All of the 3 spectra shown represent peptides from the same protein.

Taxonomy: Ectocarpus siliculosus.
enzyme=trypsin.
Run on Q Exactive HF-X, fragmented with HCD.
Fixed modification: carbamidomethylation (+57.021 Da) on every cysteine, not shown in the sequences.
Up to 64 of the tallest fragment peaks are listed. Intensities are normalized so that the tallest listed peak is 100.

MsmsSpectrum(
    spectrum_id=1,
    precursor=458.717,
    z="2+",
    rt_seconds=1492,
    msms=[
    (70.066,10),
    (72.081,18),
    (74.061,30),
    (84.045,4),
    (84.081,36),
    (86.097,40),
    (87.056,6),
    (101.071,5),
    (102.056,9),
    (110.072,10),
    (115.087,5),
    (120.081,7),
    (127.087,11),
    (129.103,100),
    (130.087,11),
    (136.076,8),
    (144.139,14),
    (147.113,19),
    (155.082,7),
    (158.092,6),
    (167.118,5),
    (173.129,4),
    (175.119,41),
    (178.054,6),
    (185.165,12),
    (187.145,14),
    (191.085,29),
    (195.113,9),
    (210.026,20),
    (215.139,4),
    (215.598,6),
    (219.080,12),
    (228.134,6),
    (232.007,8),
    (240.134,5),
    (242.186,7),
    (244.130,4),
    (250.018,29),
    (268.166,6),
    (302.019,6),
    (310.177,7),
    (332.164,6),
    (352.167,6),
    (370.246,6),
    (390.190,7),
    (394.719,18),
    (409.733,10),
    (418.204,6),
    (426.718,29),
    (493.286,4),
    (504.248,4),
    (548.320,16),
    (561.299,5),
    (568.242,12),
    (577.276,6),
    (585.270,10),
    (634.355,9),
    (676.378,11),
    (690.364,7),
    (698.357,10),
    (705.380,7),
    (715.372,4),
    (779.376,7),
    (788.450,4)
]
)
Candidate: M[Oxidation]ALQM[Oxidation]YK
Reliability: highly likely
Not ruled out: none
Assignments:
y1	147.113
y2	310.177
y4	585.270
y5	698.357
b2	219.080
b3	332.164
y1-H2O	129.103
y1-NH3	130.087
y4-NH3	568.242
y5-CH4SO	634.355
b2-CH4SO	155.082
b3-CH4SO	268.166
a2	191.085
p-CH4SO^2	426.718
immonium Q-NH3	84.045
immonium K-NH3	84.081
immonium L/I	86.097
immonium Q	101.071
immonium Y	136.076

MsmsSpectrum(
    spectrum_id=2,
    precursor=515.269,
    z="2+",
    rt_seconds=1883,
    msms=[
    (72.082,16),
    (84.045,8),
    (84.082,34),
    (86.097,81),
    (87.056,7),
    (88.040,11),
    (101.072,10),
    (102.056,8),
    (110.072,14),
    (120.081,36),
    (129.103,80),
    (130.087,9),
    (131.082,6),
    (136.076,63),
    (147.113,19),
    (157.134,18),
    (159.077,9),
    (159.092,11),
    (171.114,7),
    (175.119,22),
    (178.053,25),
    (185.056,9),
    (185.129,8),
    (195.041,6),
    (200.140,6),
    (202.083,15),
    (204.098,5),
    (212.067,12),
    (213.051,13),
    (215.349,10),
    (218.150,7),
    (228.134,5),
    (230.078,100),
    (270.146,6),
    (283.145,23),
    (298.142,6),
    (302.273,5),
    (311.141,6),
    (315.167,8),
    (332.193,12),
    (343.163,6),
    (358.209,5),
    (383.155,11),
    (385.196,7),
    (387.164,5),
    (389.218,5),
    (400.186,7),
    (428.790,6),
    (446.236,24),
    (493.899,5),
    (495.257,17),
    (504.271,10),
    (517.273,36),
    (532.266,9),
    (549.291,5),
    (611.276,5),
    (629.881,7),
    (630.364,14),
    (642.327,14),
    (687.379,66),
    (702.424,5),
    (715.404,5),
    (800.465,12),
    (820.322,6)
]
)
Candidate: DNIGLAGGGQK
Reliability: almost certain
Not ruled out: none
Assignments:
y1	147.113
y3	332.193
y4	389.218
y5	446.236
y6	517.273
y7	630.364
y8	687.379
y9	800.465
b2	230.078
b3	343.163
b4	400.186
y1-H2O	129.103
y1-NH3	130.087
b2-H2O	212.067
b2-NH3	213.051
b4-NH3	383.155
b5-H2O	495.257
a1	88.040
a2	202.083
a3	315.167
int(LA-CO)	157.134
int(IG)	171.114
int(LA)	185.129
int(NI-CO)	200.140
int(NI)	228.134
immonium Q-NH3	84.045
immonium K-NH3	84.082
immonium L/I	86.097
immonium N	87.056
immonium Q	101.072

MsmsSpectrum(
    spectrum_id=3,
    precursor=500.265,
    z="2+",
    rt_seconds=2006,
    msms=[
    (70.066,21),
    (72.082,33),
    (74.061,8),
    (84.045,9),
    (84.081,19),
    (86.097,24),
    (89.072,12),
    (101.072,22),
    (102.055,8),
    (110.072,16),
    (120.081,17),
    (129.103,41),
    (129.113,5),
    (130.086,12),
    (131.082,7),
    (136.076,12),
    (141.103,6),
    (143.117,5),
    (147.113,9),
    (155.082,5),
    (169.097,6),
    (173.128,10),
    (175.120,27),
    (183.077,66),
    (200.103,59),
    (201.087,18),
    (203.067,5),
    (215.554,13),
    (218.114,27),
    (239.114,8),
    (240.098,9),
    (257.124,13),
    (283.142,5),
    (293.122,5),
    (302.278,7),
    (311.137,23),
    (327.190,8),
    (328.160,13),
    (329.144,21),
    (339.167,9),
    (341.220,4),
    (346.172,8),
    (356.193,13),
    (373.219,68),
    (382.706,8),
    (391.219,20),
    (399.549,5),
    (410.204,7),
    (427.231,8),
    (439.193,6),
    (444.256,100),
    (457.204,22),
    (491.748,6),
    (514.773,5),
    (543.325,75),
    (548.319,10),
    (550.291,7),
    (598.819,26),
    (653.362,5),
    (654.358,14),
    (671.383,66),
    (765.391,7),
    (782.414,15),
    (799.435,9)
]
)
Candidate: [Acetyl]-SAQQVAPTR
Reliability: almost certain
Not ruled out: none
Assignments:
y1	175.120
y3	373.219
y4	444.256
y5	543.325
y6	671.383
y7	799.435
b2	201.087
b3	329.144
b4	457.204
y3-NH3	356.193
y4-NH3	427.231
y6-NH3	654.358
y6-H2O^2	327.190
y7-NH3	782.414
y7-H2O^2	391.219
b2-H2O	183.077
b3-H2O	311.137
b4-H2O	439.193
a1	102.055
p-NH3^2	491.748
int(AP-CO)	141.103
int(AP)	169.097
int(AQ)	200.103
int(QQ)	257.124
int(AQQ)	328.160
immonium P	70.066
immonium V	72.082
immonium T	74.061
immonium Q-NH3	84.045
immonium Q	101.072
immonium R	129.113

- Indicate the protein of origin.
  Uncharacterized protein (Esi_0016_0133, D7FLL6).

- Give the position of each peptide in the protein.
  SAQQVAPTR (2-10), MALQMYK (11-17), DNIGLAGGGQK (118-128).

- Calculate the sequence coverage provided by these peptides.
  27 of 261 residues; coverage 10%.